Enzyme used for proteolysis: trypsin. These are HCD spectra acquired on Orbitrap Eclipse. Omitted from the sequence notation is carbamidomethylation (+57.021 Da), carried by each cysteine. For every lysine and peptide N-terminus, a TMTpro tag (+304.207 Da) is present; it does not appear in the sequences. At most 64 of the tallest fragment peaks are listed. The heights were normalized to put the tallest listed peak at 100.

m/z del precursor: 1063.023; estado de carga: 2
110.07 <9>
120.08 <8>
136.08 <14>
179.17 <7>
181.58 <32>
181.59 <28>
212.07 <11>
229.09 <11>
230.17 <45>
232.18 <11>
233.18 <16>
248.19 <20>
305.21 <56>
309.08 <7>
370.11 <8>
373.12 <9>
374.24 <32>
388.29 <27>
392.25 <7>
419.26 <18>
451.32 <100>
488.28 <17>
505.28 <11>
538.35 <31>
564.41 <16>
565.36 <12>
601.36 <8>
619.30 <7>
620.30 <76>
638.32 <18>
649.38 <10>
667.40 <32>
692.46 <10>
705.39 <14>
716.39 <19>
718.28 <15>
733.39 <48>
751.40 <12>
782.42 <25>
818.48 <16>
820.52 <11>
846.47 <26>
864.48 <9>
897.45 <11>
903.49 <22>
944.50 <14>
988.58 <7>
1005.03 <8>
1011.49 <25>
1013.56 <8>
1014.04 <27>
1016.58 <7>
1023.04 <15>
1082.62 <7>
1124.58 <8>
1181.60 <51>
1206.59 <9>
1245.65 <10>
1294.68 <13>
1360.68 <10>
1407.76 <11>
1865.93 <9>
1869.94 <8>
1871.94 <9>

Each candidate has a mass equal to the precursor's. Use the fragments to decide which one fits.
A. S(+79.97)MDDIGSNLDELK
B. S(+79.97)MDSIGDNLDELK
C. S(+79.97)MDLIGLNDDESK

Candidate C.

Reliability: 99%
Annotation: cleaved tag = 305.21, y1+ = 451.32, b2-H3PO4+ = 505.28, y2+ = 538.35, b3-H3PO4+ = 620.30, y3-H2O+ = 649.38, y3+ = 667.40, b3+ = 718.28, b4-H3PO4+ = 733.39, y4+ = 782.42, b5-H3PO4+ = 846.47, y5+ = 897.45, b6-H3PO4+ = 903.49, y6+ = 1011.49, parent-H3PO4++ = 1014.04, b7-H3PO4+ = 1016.58, y7+ = 1124.58, y8+ = 1181.60, b9-H3PO4+ = 1245.65, y9+ = 1294.68, b10-H3PO4+ = 1360.68, y10+ = 1407.76